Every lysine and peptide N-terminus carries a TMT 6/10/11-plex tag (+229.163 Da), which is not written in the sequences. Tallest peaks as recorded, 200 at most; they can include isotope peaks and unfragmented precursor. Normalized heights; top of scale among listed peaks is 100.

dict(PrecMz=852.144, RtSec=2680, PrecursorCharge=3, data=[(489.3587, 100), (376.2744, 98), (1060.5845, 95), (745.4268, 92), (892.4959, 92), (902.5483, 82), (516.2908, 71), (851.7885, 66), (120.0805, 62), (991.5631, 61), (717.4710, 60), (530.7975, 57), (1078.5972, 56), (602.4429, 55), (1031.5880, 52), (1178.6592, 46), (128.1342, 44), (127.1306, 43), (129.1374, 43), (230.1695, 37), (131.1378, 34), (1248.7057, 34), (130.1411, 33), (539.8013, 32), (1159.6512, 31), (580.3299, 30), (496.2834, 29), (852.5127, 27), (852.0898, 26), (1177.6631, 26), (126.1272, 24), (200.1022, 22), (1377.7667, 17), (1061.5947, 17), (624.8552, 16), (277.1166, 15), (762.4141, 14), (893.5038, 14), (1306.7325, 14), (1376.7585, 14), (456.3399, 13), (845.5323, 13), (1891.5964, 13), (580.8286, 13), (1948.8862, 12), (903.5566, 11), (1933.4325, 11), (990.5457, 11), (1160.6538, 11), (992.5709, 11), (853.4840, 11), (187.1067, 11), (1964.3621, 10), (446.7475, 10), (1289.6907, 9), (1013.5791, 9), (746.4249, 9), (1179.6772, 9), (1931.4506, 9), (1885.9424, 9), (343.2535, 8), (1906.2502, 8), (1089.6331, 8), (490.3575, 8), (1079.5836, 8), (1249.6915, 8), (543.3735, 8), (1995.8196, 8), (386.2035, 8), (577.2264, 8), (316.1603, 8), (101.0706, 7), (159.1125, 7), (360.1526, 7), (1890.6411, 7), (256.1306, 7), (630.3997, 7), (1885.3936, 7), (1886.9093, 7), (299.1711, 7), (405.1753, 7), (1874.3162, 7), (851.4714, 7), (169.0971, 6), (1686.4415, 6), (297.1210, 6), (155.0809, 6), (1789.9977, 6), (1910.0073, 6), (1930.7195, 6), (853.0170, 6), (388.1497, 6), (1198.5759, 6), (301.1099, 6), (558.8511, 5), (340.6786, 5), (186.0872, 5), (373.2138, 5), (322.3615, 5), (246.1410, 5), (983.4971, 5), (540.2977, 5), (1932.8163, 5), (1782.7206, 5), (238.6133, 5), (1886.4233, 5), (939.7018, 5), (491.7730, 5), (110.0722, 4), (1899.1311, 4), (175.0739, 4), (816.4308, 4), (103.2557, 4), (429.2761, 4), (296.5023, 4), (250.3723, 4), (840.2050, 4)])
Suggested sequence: LLSSDFVSVAQFEGQDILK [0.90]
Modifications: only the fixed ones; Formula: C111[13C]8H190N24[15N]2O35; Theoretical neutral mass: 2553.4096 Da; Intensity explained: 67%; Backbone bonds with an ion: 18 of 18; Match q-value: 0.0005; Measured neutral mass: 2553.410 Da; Residues whose order the peaks leave open: none
Fragment assignments: 101.0706 imm Q, 120.0805 imm F, 126.1272 reporter, 127.1306 reporter, 128.1342 reporter, 129.1374 reporter, 130.1411 reporter, 131.1378 reporter, 159.1125 internal VS-CO, 169.0971 internal VS-H2O, 186.0872 internal GQ, 187.1067 internal VS, 200.1022 internal AQ, 230.1695 tag ion, 277.1166 internal FE, 299.1711 internal VAQ, 343.2535 b1, 376.2744 y1, 386.2035 internal SVAQ, 405.1753 internal QFE, 456.3399 b2, 489.3587 y2, 490.3575 y2 M+1, 543.3735 b3, 602.4429 y3, 630.3997 b4, 717.4710 y4, 745.4268 b5, 746.4249 b5 M+1, 845.5323 y5, 892.4959 b6, 893.5038 b6 M+1, 902.5483 y6, 903.5566 y6 M+1, 991.5631 b7, 992.5709 b7 M+1, 1013.5791 y7-H2O, 1031.5880 y7, 1060.5845 b8-H2O, 1061.5947 b8-H2O M+1, 1078.5972 b8, 1159.6512 b9-H2O, 1160.6538 b9-H2O M+1, 1177.6631 b9, 1178.6592 y8, 1248.7057 b10, 1289.6907 y9-NH3, 1376.7585 b11, 1377.7667 y10

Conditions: The digesting enzyme was trypsin. Fragmentation technique: HCD.